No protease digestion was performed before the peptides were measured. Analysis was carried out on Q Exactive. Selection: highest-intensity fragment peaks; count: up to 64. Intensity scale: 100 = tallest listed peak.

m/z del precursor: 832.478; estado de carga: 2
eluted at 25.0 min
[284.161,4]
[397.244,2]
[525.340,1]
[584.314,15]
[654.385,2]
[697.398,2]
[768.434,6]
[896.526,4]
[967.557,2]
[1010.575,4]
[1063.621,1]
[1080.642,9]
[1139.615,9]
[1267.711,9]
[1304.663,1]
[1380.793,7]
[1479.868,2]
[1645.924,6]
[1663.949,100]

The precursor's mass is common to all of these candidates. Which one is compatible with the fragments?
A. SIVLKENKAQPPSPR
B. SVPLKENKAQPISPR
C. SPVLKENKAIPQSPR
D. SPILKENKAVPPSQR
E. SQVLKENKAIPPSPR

Pick C, SPVLKENKAIPQSPR.

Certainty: firm, 99%
Fragment annotation: 584.314 (y(5)), 697.398 (y(6)), 1010.575 (y(9)), 1139.615 (y(10)), 1267.711 (y(11)), 1380.793 (y(12)), 1479.868 (y(13)), 284.161 (b(3)), 397.244 (b(4)), 525.340 (b(5)), 654.385 (b(6)), 768.434 (b(7)), 896.526 (b(8)), 967.557 (b(9)), 1080.642 (b(10)), 1063.621 (b(10)-NH3), 1663.949 (prec)